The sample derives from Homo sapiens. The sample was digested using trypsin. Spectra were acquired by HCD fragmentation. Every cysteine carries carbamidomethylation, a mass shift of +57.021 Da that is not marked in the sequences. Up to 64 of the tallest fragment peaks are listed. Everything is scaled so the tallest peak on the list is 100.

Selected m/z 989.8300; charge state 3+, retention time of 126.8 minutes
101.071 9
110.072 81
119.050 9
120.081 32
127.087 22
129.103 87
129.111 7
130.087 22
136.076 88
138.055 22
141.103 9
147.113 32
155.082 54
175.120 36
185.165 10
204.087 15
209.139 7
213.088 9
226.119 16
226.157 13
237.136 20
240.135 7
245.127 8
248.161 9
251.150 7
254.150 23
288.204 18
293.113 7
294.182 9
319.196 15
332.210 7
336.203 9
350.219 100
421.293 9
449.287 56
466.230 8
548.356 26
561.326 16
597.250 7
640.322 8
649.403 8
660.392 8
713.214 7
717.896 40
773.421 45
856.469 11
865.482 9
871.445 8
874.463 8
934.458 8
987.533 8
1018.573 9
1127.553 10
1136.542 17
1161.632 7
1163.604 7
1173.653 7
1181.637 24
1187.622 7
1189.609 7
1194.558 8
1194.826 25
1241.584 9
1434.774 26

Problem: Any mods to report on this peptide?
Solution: Yes, record oxidation on M9.

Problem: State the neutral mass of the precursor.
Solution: 2966.468 Da, obtained as 3 × (m/z − 1.00728).

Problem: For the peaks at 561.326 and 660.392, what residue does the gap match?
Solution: Observed 99.066, residue mass 99.068, matched to valine (V).

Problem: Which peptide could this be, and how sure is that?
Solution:
* VIHVVTSEM(ox)DNYEPGVYTEKVLEATK 0.99

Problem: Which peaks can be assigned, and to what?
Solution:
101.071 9 n/a
110.072 81 Imm-H
119.050 9 n/a
120.081 32 n/a
127.087 22 int. PG-CO
129.103 87 y1-H2O
129.111 7 n/a
130.087 22 y1-NH3
136.076 88 Imm-Y
138.055 22 n/a
141.103 9 n/a
147.113 32 y1
155.082 54 int. PG
175.120 36 n/a
185.165 10 a2
204.087 15 n/a
209.139 7 int. HV-CO
213.088 9 n/a
226.119 16 n/a
226.157 13 n/a
237.136 20 int. HV
240.135 7 n/a
245.127 8 n/a
248.161 9 y2
251.150 7 int. IH
254.150 23 int. PGV
288.204 18 n/a
293.113 7 int. YE
294.182 9 n/a
319.196 15 y3
332.210 7 b3-H2O
336.203 9 int. HVV
350.219 100 b3
421.293 9 a4
449.287 56 b4
466.230 8 n/a
548.356 26 b5
561.326 16 y5
597.250 7 n/a
640.322 8 n/a
649.403 8 b6
660.392 8 y6
713.214 7 n/a
717.896 40 y13^2+
773.421 45 y14-H2O^2+
856.469 11 n/a
865.482 9 b8
871.445 8 n/a
874.463 8 n/a
934.458 8 n/a
987.533 8 n/a
1018.573 9 y9
1127.553 10 b10
1136.542 17 n/a
1161.632 7 n/a
1163.604 7 n/a
1173.653 7 n/a
1181.637 24 y10
1187.622 7 n/a
1189.609 7 n/a
1194.558 8 n/a
1194.826 25 n/a
1241.584 9 b11
1434.774 26 y13

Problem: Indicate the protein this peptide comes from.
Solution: Catenin alpha-1 (CTNNA1, P35221), residues 552 to 577.

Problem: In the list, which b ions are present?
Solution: b3, b4, b5, b6, b8, b10 and b11.